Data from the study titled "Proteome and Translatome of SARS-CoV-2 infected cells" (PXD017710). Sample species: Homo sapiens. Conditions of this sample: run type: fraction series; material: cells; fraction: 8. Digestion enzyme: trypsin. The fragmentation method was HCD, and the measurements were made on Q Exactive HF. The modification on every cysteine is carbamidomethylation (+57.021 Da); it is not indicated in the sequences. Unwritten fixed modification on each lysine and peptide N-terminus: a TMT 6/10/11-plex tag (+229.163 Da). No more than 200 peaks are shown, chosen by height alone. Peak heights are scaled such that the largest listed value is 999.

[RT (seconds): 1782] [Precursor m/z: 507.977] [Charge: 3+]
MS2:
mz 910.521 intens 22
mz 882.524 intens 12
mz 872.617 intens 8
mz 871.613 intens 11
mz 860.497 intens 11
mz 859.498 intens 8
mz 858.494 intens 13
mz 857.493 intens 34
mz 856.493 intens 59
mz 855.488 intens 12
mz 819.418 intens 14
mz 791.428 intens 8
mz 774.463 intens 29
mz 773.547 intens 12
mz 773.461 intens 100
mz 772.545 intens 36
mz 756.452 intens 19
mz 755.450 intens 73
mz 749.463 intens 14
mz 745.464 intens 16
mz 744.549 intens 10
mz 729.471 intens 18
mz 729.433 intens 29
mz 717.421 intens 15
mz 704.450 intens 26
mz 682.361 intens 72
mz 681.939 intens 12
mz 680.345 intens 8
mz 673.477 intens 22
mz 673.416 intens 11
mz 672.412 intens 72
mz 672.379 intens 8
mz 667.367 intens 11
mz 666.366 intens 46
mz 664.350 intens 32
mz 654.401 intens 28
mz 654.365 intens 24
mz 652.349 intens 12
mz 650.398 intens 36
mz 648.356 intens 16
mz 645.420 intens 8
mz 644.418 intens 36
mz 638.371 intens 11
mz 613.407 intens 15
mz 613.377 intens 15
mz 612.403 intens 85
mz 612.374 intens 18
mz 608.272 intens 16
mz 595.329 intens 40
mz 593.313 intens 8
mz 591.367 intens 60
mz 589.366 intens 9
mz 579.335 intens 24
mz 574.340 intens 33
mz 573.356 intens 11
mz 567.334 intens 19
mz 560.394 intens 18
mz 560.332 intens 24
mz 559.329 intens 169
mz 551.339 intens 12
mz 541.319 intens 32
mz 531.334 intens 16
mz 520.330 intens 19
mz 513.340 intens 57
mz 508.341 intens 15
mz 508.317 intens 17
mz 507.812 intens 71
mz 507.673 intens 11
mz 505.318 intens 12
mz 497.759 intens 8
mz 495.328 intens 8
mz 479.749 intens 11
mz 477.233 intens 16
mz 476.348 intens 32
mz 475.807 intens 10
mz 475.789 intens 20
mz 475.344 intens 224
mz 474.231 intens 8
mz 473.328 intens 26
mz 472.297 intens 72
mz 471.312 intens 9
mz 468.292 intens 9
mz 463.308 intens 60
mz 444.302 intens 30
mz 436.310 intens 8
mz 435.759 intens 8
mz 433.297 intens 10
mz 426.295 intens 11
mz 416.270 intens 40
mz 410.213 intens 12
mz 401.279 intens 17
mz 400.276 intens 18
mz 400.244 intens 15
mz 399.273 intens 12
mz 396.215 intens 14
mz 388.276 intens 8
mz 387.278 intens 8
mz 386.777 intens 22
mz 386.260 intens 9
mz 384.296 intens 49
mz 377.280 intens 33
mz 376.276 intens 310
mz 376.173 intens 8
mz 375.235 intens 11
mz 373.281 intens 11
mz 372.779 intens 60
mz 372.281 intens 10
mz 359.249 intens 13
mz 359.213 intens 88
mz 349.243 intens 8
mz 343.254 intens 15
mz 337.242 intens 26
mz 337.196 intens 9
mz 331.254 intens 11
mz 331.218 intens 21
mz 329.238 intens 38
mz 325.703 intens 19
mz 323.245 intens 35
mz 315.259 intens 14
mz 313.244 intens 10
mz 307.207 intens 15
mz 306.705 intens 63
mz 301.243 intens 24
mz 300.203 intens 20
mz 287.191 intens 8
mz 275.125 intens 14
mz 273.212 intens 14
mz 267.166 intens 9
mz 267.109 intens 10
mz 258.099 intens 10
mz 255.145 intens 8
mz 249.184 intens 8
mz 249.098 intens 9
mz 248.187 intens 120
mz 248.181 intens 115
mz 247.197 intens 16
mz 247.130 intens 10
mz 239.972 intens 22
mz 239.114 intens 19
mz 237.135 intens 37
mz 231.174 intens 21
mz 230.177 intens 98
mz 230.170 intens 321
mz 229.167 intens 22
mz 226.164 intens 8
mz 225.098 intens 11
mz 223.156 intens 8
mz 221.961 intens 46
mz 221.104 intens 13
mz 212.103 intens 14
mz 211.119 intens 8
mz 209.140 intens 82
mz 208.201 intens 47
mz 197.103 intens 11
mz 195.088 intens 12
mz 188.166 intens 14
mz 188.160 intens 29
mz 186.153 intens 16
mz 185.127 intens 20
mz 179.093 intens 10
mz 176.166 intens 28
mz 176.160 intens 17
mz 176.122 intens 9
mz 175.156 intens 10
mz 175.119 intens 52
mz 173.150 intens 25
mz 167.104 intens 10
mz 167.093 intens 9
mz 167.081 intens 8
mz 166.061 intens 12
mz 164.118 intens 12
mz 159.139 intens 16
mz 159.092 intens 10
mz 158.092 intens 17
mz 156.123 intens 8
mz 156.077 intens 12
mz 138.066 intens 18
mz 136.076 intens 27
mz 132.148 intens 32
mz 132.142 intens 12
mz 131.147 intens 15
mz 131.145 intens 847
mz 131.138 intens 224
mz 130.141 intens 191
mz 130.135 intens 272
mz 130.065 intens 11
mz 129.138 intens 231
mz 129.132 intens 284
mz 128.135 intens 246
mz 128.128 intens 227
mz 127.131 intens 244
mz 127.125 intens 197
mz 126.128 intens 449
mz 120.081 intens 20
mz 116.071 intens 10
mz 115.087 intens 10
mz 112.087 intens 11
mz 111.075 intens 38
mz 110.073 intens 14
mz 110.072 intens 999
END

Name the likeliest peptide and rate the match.
EISITHHVK
ID confidence: 0.99

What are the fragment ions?
110.072 is immonium H, 111.075 is immonium H 13C, 126.128 is reporter, 127.125 is reporter, 127.131 is reporter, 128.128 is reporter, 128.135 is reporter, 129.132 is reporter, 129.138 is reporter, 130.135 is reporter, 130.141 is reporter, 131.138 is reporter, 131.145 is reporter, 131.147 is reporter, 132.142 is reporter 13C, 132.148 is reporter 13C, 209.140 is HV-CO internal, 211.119 is TH-CO internal, 221.104 is TH-H2O internal, 230.170 is tag ion, 231.174 is tag ion 13C, 237.135 is HV internal, 239.114 is TH internal, 247.130 is HH-CO internal, 275.125 is HH internal, 306.705 is y3^2+, 307.207 is y3^2+ 13C, 331.218 is a1, 359.213 is b1, 359.249 is y1-NH3, 375.235 is y4^2+, 376.173 is THH internal, 376.276 is y1, 377.280 is y1 13C, 444.302 is a2, 472.297 is b2, 475.344 is y2, 476.348 is y2 13C, 531.334 is a3, 541.319 is b3-H2O, 559.329 is b3, 560.332 is b3 13C, 573.356 is y8-H2O^2+, 612.403 is y3, 613.407 is y3 13C, 644.418 is a4, 645.420 is a4 13C, 654.401 is b4-H2O, 672.412 is b4, 673.416 is b4 13C, 745.464 is a5, 749.463 is y4, 755.450 is b5-H2O, 756.452 is b5-H2O 13C, 773.461 is b5, 774.463 is b5 13C, 882.524 is a6, 910.521 is b6

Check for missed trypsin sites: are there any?
No missed sites.

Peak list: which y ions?
y1, y2, y3 and y4.

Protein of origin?
Ribosomal protein S6 kinase alpha-1 (RPS6KA1, Q15418), residues 43 to 51.

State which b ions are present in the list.
b1, b2, b3, b4, b5 and b6.